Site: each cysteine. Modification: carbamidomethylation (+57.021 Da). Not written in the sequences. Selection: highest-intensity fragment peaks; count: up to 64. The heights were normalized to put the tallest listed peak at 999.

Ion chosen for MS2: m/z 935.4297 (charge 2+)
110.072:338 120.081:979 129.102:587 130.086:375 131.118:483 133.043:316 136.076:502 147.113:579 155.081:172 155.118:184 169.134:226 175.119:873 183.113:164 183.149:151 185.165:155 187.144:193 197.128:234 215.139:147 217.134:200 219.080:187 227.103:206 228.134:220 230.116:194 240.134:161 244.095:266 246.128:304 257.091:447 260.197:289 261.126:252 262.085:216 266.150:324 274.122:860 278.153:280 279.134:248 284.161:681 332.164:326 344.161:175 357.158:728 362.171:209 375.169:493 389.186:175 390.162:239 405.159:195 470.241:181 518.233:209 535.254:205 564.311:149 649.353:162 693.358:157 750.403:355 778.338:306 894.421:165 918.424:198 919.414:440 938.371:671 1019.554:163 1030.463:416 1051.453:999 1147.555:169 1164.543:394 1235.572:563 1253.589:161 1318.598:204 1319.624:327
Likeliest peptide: LCTIM(ox)AILCNEQEMK
Confidence: almost certain
Modifications: oxidation on M5 | Intensity explained: 43% | Source protein: Telomerase reverse transcriptase (LOC118270793, A0A9R0D6U6) | Position in protein: 564-578 | Organism: Spodoptera frugiperda | Residues the ladder does not order: L1-C2, I4-M5, N10-E11, Q12-E13
Annotation: 147.113: y1, 278.153: y2, 535.254: y4, 778.338: y6, 938.371: y7, 1051.453: y8, 1164.543: y9, 1235.572: y10, 274.122: b2, 375.169: b3, 129.102: y1-H2O, 130.086: y1-NH3, 261.126: y2-NH3, 389.186: y3-H2O, 518.233: y4-NH3, 357.158: b3-H2O, 470.241: b4-H2O, 246.128: a2, 332.164: internal IM(ox)A, 344.161: internal TIM(ox)-H2O, 362.171: internal TIM(ox), 133.043: imm(C(cam))

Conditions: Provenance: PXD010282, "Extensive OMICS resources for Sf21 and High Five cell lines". The study covers Spodoptera frugiperda and Trichoplusia ni. The protease used was trypsin. The software merged each recognised isotope cluster into one peak at charge 1.